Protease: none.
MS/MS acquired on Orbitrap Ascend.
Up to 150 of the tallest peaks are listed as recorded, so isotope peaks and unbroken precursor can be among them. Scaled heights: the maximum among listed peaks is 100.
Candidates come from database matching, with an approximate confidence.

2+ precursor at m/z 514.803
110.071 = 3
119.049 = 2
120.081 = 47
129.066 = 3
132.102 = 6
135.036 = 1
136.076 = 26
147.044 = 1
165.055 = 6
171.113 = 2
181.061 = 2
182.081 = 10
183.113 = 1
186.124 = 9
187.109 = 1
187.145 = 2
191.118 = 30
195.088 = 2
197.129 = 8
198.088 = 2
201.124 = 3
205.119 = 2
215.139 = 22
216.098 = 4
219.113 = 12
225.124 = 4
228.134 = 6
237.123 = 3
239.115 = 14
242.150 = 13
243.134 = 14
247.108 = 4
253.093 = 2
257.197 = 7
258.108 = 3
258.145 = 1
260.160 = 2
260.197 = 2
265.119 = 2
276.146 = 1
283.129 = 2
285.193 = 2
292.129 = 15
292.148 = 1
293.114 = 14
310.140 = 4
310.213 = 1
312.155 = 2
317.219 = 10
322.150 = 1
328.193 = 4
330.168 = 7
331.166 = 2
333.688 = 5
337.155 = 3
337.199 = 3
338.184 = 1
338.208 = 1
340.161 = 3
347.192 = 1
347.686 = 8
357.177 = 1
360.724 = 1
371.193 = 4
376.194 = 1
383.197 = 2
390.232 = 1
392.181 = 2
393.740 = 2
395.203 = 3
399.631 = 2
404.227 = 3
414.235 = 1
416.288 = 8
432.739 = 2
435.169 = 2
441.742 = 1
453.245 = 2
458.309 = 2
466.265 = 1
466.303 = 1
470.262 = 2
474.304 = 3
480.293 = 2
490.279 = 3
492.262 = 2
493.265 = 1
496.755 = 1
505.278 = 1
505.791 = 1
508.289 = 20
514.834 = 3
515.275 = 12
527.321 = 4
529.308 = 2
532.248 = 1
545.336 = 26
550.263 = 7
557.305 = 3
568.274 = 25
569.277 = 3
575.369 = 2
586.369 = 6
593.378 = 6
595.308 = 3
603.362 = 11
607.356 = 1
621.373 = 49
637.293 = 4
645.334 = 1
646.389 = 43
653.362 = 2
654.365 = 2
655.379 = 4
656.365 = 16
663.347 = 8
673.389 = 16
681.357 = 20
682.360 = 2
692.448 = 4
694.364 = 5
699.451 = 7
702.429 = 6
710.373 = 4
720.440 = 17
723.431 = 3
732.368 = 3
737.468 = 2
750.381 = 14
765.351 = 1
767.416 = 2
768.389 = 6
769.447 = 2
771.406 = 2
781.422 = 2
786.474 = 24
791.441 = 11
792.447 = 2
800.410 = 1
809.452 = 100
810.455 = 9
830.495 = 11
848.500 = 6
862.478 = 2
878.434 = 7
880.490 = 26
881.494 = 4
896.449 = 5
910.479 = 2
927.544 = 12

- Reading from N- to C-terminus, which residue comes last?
  That is leucine or isoleucine (L/I).

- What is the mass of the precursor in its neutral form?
  Subtract 1.00728 from the m/z and multiply the result by 2: 1027.591 Da.

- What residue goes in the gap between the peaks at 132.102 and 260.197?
  The gap amounts to 128.095; the matching residue is lysine (K) at residue mass 128.095.

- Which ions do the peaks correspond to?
  y1 +L (132.102); y2 +K (260.197); y3 +G (317.219); y4 +V (416.288); y6 +QE (673.389); y6^2 (337.199); y7 +I (786.474); y7^2 (393.740); b2 +EI (243.134); y5-H2O (527.321); y6-H2O (655.379); y6-NH3 (656.365); y6-H2O^2 (328.193); y7-NH3 (769.447); b2-H2O (225.124); b3-H2O (338.208); b4-H2O (466.265); b5-H2O (595.308); a2 (215.139); int VGK (285.193); int QEV (357.177); int IQE (371.193); int EVGK (414.235); int IQEV (470.262)

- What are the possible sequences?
  EIIQEVGKL
Confidence: 99%

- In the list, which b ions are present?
  b2.

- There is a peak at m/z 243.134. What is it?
  The signal at m/z 243.134 is annotated b2: the first 2 residues (EI), charge 1+.

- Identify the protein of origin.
  Exosome complex component RRP40 (EXOSC3, Q9NQT5), residues 216 to 224.

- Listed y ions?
  y1, y2, y3, y4, y6 and y7.